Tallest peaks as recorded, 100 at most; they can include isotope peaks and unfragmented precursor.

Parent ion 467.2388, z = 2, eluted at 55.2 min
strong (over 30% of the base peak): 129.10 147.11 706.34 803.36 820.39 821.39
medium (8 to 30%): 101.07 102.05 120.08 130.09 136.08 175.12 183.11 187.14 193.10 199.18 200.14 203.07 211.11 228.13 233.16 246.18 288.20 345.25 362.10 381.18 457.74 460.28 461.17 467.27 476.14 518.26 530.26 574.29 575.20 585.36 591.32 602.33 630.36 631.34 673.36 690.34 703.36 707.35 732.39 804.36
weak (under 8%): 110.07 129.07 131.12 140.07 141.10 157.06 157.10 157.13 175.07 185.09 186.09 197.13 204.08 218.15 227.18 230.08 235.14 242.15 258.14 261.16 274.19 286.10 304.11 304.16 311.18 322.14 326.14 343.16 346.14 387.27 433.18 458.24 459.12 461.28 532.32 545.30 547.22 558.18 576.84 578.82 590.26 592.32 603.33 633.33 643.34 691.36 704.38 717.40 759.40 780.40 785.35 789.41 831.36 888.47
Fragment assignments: 147.11 is y1, 246.18 is y2, 345.25 is y3, 460.28 is y4, 591.32 is y5, 706.34 is y6, 820.39 is y7, 228.13 is b2, 343.16 is b3, 129.10 is y1-H2O, 130.09 is y1-NH3, 574.29 is y5-NH3, 803.36 is y7-NH3, 211.11 is b2-NH3, 326.14 is b3-NH3, 200.14 is a2, 346.14 is internal MDV, 362.10 is internal DMD, 461.17 is internal DMDV, 476.14 is internal NDMD, 461.28 is y4 isotope, 592.32 is y5 isotope, 707.35 is y6 isotope, 804.36 is y7-NH3 isotope, 821.39 is y7 isotope
First choice: LNDMDVVK (high, 99%)
Modified residues: none
Elemental formula: C39H68N10O14S
Theoretical neutral mass: 932.4637 Da
Share of listed intensity explained: 49%
Cleavages seen: 7 of 7
Measured neutral mass: 932.463 Da
Order not shown by the fragments: none
Probable second peptide in the scan: SDTIDDLR/2 at m/z 467.72, with 175.12 is y1, 203.07 is b2, 288.20 is y2, 304.11 is b3, 518.26 is y4, 631.34 is y5, 732.39 is y6

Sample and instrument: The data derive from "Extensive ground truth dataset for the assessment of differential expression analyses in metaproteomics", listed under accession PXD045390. Protein digestion was performed with trypsin. Note that the data were acquired on Orbitrap Exploris 480 with HCD fragmentation.